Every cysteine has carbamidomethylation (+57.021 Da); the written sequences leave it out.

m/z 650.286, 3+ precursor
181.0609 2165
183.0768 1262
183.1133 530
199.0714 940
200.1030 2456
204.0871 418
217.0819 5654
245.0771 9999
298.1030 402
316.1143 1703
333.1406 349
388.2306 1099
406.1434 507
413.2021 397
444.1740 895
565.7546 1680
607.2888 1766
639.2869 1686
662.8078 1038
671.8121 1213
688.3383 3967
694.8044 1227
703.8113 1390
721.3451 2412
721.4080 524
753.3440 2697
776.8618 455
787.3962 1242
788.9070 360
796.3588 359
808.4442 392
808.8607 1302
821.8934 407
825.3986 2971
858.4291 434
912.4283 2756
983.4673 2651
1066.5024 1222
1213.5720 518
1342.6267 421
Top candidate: DEAQVEFM[+15.9949]ASHGNEAARA
ID confidence: confident
Elemental formula: C79H121N25O31S; Intensity explained: 82%; Cleavages seen: 11 of 17; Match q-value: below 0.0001; From protein: ArfGAP with dual PH domains 1 (Adap1, E9PY16); Position in protein: 66-83; Stretches of unproven order: D1-E2, G12-E14, A15-A18
Fragment matches:
* 200.1030 = internal AQ
* 217.0819 = a2
* 245.0771 = b2
* 298.1030 = b3-H2O
* 316.1143 = b3
* 388.2306 = y4
* 413.2021 = y8^2+
* 444.1740 = b4
* 565.7546 = y11^2+
* 607.2888 = y12-CH4SO^2+
* 639.2869 = y12^2+
* 671.8121 = y13-CH4SO^2+
* 688.3383 = y7
* 694.8044 = y13-H2O^2+
* 703.8113 = y13^2+
* 721.3451 = y14-CH4SO^2+
* 753.3440 = y14^2+
* 808.8607 = y15-NH3^2+
* 825.3986 = y8
* 912.4283 = y9
* 983.4673 = y10
* 1066.5024 = y11-CH4SO
* 1213.5720 = y12-CH4SO

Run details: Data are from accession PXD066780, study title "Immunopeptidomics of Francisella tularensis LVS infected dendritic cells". Digestion: none; peptides measured without protease treatment. Data acquired on Q Exactive.